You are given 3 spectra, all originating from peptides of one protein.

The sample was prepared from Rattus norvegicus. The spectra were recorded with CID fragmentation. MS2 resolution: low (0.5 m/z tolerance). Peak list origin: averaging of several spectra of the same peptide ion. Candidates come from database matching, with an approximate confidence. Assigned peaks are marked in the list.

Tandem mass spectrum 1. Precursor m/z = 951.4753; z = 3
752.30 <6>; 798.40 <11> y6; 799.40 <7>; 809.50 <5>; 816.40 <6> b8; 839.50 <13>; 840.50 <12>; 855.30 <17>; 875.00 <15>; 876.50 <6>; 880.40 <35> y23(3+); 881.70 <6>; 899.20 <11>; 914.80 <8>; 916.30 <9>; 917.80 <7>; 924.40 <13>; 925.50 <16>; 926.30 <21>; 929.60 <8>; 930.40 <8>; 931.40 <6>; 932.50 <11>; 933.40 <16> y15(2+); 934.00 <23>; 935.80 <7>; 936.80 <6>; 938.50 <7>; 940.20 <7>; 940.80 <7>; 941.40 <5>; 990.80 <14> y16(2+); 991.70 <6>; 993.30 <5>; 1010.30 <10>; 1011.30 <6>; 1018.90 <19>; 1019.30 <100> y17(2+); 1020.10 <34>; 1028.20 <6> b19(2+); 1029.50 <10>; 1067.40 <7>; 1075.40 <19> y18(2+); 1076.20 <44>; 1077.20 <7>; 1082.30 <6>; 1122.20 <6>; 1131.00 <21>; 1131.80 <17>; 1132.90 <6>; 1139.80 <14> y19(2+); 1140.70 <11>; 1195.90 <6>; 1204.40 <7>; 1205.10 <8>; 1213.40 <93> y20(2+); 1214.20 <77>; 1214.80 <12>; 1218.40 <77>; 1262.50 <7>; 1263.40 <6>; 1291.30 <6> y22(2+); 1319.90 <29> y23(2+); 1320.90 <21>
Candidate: TLGGVFQLGNWSELNSVHDHNTIWK - firm

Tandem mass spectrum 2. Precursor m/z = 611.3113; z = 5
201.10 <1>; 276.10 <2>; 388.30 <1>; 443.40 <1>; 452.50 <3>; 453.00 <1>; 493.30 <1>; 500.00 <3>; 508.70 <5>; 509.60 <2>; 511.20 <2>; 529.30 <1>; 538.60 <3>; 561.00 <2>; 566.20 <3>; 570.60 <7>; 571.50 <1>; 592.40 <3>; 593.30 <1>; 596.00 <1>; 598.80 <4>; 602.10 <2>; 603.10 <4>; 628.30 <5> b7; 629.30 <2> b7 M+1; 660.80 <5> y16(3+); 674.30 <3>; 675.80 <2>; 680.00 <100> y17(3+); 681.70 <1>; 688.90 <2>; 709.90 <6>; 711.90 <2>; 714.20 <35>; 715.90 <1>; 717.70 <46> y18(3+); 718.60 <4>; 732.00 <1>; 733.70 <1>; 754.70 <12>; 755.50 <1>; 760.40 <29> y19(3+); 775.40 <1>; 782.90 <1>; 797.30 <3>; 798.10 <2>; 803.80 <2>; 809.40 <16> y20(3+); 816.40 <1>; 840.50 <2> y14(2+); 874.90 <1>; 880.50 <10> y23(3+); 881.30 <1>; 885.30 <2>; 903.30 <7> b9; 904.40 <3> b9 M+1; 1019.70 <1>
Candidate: TVTLGGVFQLGNWSELNSVHDHNTIWK - firm

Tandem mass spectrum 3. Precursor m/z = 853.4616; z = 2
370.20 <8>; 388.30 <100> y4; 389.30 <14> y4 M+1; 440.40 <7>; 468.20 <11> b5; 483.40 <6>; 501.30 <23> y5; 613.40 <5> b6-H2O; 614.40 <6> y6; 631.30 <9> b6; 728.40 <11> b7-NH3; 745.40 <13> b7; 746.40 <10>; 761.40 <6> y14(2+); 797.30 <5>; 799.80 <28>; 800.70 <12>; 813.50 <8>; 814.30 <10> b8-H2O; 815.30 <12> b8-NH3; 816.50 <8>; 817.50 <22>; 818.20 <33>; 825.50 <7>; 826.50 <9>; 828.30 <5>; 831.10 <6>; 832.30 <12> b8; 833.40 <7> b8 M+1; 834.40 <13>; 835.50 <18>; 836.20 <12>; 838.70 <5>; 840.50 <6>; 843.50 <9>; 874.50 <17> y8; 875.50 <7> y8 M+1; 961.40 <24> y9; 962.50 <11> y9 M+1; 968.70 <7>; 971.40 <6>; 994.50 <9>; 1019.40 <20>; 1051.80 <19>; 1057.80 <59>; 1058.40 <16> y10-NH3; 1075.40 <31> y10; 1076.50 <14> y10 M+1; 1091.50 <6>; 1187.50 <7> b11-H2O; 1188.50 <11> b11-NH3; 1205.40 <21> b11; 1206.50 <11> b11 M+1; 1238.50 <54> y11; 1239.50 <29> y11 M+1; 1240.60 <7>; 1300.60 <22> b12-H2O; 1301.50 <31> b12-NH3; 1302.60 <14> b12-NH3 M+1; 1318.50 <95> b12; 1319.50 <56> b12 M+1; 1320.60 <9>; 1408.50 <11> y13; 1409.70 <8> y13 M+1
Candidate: PSLGIYNSPYIIPGSK - firm

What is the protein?
D-amino-acid oxidase (Dao, O35078).

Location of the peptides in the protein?
PSLGIYNSPYIIPGSK (218-233), TVTLGGVFQLGNWSELNSVHDHNTIWK (234-260), TLGGVFQLGNWSELNSVHDHNTIWK (236-260).

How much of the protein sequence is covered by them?
43 of 346 residues (12%).